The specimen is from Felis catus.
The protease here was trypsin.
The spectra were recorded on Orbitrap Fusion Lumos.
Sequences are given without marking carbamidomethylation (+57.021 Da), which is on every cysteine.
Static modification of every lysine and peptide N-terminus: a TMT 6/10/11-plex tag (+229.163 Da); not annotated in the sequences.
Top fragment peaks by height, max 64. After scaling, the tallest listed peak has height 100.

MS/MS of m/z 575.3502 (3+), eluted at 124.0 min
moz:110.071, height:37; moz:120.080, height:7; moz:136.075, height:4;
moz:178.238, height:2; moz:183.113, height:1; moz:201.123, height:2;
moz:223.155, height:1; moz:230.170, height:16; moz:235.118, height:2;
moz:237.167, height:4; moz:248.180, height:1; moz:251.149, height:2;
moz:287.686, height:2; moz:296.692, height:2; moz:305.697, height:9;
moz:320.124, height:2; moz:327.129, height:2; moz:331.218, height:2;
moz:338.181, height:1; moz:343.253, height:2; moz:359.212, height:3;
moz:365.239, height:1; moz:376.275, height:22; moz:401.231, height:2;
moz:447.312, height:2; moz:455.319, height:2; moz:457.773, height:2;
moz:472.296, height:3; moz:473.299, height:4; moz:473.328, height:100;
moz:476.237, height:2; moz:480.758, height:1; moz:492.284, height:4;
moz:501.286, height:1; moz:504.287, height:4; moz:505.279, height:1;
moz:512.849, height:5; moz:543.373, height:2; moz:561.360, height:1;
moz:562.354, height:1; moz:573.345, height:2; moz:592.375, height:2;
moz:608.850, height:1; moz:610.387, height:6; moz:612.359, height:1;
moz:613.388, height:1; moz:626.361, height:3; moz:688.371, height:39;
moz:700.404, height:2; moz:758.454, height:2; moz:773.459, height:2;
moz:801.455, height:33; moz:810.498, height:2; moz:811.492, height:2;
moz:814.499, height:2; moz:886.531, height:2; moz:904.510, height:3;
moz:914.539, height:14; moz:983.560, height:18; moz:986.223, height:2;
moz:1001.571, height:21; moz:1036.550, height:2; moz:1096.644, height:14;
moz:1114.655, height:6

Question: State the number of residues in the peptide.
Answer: 11 residues.

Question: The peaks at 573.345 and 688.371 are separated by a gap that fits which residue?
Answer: A residue mass of 115.027, that of aspartate (D), matches the observed gap of 115.026.

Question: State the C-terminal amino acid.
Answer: K (lysine).

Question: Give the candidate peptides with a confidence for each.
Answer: ELTDLLSLHPK
P(correct): 0.99

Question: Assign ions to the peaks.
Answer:
376.275 → y1+ +K
473.328 → y2+ +P
237.167 → y2++
610.387 → y3+ +H
305.697 → y3++
810.498 → y5+ +SL
359.212 → b1+ +E
472.296 → b2+ +L
573.345 → b3+ +T
688.371 → b4+ +D
801.455 → b5+ +L
914.539 → b6+ +L
1001.571 → b7+ +S
1114.655 → b8+ +L
626.361 → b9++ +H
455.319 → y2-H2O+
592.375 → y3-H2O+
983.560 → b7-H2O+
1096.644 → b8-H2O+
331.218 → a1+
773.459 → a5+
183.113 → internal LS-H2O
201.123 → internal LS
223.155 → internal LH-CO
235.118 → internal HP
251.149 → internal LH
338.181 → internal SLH
110.071 → immonium H
230.170 → cleaved tag